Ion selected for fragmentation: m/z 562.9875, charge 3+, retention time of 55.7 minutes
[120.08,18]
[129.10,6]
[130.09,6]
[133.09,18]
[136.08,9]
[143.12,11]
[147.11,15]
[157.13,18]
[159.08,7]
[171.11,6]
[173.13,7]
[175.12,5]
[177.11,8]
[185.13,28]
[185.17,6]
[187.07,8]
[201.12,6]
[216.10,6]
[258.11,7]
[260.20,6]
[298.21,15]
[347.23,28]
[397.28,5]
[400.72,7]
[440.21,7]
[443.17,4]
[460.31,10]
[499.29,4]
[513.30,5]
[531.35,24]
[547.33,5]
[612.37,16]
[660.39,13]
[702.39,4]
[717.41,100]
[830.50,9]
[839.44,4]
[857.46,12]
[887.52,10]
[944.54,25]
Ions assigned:
147.11	y1
260.20	y2
347.23	y3
460.31	y4
531.35	y5
660.39	y6
717.41	y7
830.50	y8
887.52	y9
944.54	y10
185.13	b2
298.21	b3
397.28	b4
612.37	b7
857.46	b10
129.10	y1-H2O
130.09	y1-NH3
839.44	b10-H2O
157.13	a2
143.12	int. GL-CO
159.08	int. TG
171.11	int. GL
173.13	int. VT-CO
187.07	int. GE
201.12	int. VT
216.10	int. TGG
258.11	int. GEA
Interpretation: IALVTGGMGGLGEAISIK (prob. 0.99)
Elemental formula: C74H131N19O23S
Monoisotopic mass: 1685.9386 Da
Mass error: +1.2 ppm
Share of listed intensity explained: 80%
Bond coverage: 14 of 17
Protein's organism: Cupriavidus necator

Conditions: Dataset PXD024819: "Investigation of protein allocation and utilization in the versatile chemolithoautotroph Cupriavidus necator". Sample from Cupriavidus necator H16. Sample conditions: strain: H16 (DSM 428); genome: GCA_000009285.2; material: whole cells; setting: chemostat steady state; medium: minimal medium, ammonium limitation (fructose carbon source); dilution rate: 0.25 per hour. The protein sample was treated with trypsin for digestion. Acquisition: HCD on Q Exactive HF.